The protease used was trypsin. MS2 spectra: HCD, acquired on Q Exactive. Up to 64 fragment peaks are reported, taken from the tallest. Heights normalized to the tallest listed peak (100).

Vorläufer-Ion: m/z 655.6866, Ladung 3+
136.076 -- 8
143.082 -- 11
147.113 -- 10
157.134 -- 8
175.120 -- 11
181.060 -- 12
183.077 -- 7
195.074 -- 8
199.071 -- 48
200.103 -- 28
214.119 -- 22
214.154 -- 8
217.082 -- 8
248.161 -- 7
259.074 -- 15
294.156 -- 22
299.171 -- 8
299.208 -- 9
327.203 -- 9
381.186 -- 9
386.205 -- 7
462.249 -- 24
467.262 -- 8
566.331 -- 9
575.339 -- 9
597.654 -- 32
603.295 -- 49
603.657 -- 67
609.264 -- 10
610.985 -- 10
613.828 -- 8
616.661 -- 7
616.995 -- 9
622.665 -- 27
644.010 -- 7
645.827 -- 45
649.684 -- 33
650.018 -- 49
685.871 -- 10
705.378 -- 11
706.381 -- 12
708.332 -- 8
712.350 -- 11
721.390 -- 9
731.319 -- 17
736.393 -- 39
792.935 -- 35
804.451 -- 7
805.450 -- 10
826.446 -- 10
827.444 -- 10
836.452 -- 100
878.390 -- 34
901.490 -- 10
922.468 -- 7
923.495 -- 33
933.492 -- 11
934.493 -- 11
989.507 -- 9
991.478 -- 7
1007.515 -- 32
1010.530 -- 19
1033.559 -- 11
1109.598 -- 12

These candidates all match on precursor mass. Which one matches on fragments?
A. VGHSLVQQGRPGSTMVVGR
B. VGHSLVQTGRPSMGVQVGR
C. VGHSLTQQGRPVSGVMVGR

Answer: C
Match counts for b and y ions: 8 for A, 8 for B and 11 for C.

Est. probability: 0.99
Identified fragments:
| m/z | ion |
|---|---|
| 175.120 | y1 |
| 294.156 | b3 |
| 381.186 | b4 |
| 462.249 | y4 |
| 603.657 | y17³⁺ |
| 622.665 | y18³⁺ |
| 649.684 | parent-H2O³⁺ |
| 650.018 | parent-NH3³⁺ |
| 685.871 | y13²⁺ |
| 705.378 | y7 |
| 736.393 | y14²⁺ |
| 792.935 | y15²⁺ |
| 827.444 | y16-H2O²⁺ |
| 836.452 | y16²⁺ |
| 901.490 | y9 |
| 933.492 | y18²⁺ |
Probable second peptide in the scan: AQVSPPPLESQR (2+), giving b2 200.103, b3 299.171, b4 386.205, y7 826.446, y8 923.495, y9 1010.530, y10 1109.598